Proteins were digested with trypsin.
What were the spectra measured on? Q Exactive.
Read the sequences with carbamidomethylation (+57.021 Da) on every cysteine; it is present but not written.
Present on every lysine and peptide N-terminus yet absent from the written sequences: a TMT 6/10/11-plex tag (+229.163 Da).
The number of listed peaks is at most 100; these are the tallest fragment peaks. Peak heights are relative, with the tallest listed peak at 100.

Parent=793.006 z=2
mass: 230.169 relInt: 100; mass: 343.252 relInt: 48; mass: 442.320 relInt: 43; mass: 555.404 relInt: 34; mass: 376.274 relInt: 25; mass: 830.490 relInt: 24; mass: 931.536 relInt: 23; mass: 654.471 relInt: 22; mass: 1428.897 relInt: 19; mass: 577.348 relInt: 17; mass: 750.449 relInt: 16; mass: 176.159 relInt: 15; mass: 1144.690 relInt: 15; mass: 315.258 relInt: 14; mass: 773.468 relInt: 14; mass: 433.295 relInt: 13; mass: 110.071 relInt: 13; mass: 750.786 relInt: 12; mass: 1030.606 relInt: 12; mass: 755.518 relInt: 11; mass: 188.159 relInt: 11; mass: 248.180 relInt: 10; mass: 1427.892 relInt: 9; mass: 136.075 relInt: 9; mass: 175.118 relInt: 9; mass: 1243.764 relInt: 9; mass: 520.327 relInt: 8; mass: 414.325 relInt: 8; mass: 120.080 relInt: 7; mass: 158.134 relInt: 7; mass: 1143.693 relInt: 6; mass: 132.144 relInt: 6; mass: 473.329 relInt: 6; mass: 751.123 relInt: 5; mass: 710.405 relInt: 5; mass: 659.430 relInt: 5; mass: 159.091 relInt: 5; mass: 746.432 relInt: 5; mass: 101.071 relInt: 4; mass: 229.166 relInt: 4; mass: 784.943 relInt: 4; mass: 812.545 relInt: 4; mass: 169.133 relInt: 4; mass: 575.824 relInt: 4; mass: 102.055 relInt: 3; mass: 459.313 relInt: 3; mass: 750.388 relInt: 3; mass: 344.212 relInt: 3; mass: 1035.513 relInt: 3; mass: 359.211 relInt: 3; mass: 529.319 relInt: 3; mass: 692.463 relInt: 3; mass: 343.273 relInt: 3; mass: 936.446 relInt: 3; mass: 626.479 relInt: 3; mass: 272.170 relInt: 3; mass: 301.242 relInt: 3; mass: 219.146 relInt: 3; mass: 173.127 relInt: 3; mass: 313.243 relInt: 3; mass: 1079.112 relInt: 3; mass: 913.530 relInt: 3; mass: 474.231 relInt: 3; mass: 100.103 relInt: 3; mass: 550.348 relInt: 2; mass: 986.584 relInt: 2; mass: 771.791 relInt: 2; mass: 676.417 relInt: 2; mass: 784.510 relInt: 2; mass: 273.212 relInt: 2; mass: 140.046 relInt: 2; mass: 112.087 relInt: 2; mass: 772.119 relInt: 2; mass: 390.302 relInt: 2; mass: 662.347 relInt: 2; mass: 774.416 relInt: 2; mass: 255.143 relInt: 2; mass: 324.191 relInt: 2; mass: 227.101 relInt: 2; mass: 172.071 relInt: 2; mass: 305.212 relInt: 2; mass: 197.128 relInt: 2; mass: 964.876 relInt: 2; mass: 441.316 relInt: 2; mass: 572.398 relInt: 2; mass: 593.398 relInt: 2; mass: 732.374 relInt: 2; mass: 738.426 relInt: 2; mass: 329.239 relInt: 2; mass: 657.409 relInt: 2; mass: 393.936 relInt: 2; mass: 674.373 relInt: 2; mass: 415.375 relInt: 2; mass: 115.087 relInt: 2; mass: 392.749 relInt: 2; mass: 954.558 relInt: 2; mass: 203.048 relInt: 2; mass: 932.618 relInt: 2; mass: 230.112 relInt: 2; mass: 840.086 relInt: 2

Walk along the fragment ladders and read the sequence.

In neutral form, the 2+ precursor at m/z 793.006 has a mass of 1583.997 Da.

y series (read from the C-terminus; start 19.018, water plus a proton):
y1 376.274: +357.256 = K(+229.16)
y2 433.295: +57.021 = G
y3 520.327: +87.032 = S
y4 577.348: +57.021 = G
y5 676.417: +99.069 = V
y6 773.468: +97.051 = P
y7 830.490: +57.022 = G
y8 931.536: +101.046 = T
y9 1030.606: +99.070 = V
y10 1143.693: +113.087 = L/I
Gap from the last y ion to MH+: 441.31 = perhaps L/I + V, after taking off the terminal +229.16 (order unknown)

b series, reading in from the N-terminus, initial value a proton (1.007):
b1 343.252: +342.245 = L/I with the terminal +229.16
b2 442.320: +99.068 = V
b3 555.404: +113.084 = L/I
b4 654.471: +99.067 = V
b5 755.518: +101.047 = T
b6 812.545: +57.027 = G

matched_peptide = LVLVTGPVGSGK; calculated_mass = 1584.002 Da. Note that the steps do not separate L from I.

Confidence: near certain
Labelled peaks:
230.169 → cleaved tag
343.252 → b1
442.320 → b2
555.404 → b3
376.274 → y1
830.490 → y7
931.536 → y8
654.471 → b4
577.348 → y4
315.258 → a1
773.468 → y6
433.295 → y2
1030.606 → y9
755.518 → b5
520.327 → y3
414.325 → a2
1143.693 → y10
812.545 → b6
169.133 → int. PV-CO
626.479 → a4
913.530 → y8-H2O
676.417 → y5
197.128 → int. PV